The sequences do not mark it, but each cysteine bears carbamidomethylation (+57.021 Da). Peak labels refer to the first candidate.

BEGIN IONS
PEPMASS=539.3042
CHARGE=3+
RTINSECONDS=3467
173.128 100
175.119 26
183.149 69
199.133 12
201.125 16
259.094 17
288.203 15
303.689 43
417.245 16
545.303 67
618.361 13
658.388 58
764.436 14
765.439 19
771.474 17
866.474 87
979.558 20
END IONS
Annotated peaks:
175.119	y1 +R
288.203	y2 +I
417.245	y3 +E
545.303	y4 +Q
658.388	y5 +L
771.474	y6 +I
201.125	b2 +SI
173.128	a2
259.094	internal-EE
First choice: SIEEIATTILQEIR (almost certain)
Modified residues: none; Monoisotopic mass: 1614.8829 Da; Precursor error: +4.9 ppm; Share of listed intensity explained: 55%; Measured neutral mass: 1614.891 Da

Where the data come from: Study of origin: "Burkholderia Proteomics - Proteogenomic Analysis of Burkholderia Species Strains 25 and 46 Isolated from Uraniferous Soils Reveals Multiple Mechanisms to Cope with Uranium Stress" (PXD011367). The biological source of the sample is Burkholderia sp. H5.7(2011). Conditions of this sample: strain: SRS-46; genome: SAMN08567954; material: cells; treatment: untreated (no uranium); dose: 0 µM uranium; time: 1 day; medium: 4 M medium with 0.04% yeast extract. Peptides were generated by digestion with trypsin. Acquisition was done on Q Exactive.